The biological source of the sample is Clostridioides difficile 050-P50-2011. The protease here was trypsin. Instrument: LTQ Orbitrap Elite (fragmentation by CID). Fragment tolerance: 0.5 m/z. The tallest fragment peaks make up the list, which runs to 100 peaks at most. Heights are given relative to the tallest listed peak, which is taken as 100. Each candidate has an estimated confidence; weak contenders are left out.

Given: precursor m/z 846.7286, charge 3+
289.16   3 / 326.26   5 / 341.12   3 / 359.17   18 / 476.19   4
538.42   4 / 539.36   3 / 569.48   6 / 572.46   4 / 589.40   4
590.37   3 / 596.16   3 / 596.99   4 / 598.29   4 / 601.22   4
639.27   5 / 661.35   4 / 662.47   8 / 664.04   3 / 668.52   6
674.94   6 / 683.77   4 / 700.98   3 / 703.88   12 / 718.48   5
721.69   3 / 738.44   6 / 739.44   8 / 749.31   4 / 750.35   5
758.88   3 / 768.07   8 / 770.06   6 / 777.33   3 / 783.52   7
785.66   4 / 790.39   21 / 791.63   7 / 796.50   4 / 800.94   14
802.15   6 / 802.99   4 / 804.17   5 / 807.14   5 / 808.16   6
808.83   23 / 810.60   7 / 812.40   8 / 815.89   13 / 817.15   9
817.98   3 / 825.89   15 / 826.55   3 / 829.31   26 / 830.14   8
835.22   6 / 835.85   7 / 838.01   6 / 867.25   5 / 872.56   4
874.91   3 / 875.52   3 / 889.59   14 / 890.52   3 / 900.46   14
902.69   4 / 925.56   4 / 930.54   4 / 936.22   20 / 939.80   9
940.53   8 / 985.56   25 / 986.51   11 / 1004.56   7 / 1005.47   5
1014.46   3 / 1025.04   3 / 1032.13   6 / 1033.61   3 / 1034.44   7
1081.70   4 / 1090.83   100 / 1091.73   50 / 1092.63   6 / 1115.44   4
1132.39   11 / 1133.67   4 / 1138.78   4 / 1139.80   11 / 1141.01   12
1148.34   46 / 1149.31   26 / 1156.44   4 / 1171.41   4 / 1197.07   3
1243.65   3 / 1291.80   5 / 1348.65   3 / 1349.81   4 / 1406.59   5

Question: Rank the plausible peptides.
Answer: DKDPIVAAQHDSEQDVEANSQNK
Confidence: very high
Next best: n/a

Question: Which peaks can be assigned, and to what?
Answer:
y_20++	1090.83
y_21++	1148.34
y_18++	985.56
y_7	790.39
y_17++	936.22
b_3	359.17
y_16++	900.46
y_14++	800.94
y_8	889.59
b_13++	703.88
b_21++	1139.80
b_17++	939.80
b_7	739.44
b_14++	768.07
b_8	810.60
y_9	1004.56
b_19++	1032.13
b_6	668.52
y_12++	674.94
y_9 M+1	1005.47
b_13	1406.59
y_4	476.19
y_6	661.35
b_3-H2O	341.12
y_12	1348.65
y_8 M+1	890.52
b_16++	874.91

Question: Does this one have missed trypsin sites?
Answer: 1: after K2.

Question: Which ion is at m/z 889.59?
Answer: mz=889.59; ion=y_8; description=the last 8 residues (VEANSQNK), charge 1+

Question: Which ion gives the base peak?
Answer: For m/z 1090.83, the assignment is y_20++: the last 20 residues (PIVAAQHDSEQDVEANSQNK), charge 2+.